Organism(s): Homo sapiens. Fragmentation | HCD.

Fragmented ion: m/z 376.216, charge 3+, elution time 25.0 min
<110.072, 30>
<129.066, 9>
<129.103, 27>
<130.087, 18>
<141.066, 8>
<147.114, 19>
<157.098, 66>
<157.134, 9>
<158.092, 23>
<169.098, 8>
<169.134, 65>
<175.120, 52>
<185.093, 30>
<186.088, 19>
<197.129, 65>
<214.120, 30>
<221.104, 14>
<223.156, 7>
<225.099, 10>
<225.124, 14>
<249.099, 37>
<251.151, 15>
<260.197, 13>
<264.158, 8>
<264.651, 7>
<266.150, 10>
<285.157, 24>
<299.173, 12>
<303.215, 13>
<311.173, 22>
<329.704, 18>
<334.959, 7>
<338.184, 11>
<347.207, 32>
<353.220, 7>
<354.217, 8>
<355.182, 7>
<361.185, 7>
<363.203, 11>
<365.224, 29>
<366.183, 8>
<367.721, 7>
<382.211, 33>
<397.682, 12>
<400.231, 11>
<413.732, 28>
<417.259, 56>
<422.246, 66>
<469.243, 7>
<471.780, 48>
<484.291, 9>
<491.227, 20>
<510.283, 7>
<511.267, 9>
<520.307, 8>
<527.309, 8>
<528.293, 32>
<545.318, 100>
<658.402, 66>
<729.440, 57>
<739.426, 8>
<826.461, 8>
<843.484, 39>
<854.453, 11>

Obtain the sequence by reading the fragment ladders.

A neutral mass of 1125.626 Da follows from the precursor at m/z 376.216 with charge 3+.

Take water plus a proton (19.018) as the start and read the y series from the C-terminus:
y1 175.120: +156.102 = R
y2 303.215: +128.095 = K
y3 417.259: +114.044 = N
y4 545.318: +128.059 = Q
y5 658.402: +113.084 = L/I
y6 729.440: +71.038 = A
y7 843.484: +114.044 = N
From the last y ion up to MH+: 283.15 = maybe P + W; order not shown

b series, N-terminal end first, starting from the mass of a proton (1.007):
b2 185.093: +184.086 = maybe P + S; order not shown
b ion 469.243: +284.150 = maybe Q + R; order not shown

Given the precursor mass, the b ion at 185.093 and the y ion at 843.484 break bonds that are 99.06 apart: V

Reading, N- to C-terminus: (184.086 Da)VNALQNKR (unresolved stretches are given as masses). Read L as L or I.

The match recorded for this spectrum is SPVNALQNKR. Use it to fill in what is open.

184.086 = SP (calculated 184.085)
Whole peptide: calculated 1125.625 Da, measured 1125.626.

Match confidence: 99%
Fragment annotation: y1 = 175.120 | y2 = 303.215 | y3 = 417.259 | y4 = 545.318 | y5 = 658.402 | y5^2 = 329.704 | y6 = 729.440 | y6^2 = 365.224 | y7 = 843.484 | y7^2 = 422.246 | y8^2 = 471.780 | y9^2 = 520.307 | y9^3 = 347.207 | b2 = 185.093 | b5 = 469.243 | y1-17 = 158.092 | y3-17 = 400.231 | y4-18 = 527.309 | y4-17 = 528.293 | y4-17^2 = 264.651 | y7-17 = 826.461 | y7-17^2 = 413.732 | b3-18 = 266.150 | a2 = 157.098 | internal PV-28 = 169.134 | internal NA = 186.088 | internal PV = 197.129 | internal VN = 214.120 | internal VNA = 285.157 | internal NAL = 299.173 | internal PVN = 311.173 | internal PVNA = 382.211 | internal LQNK = 484.291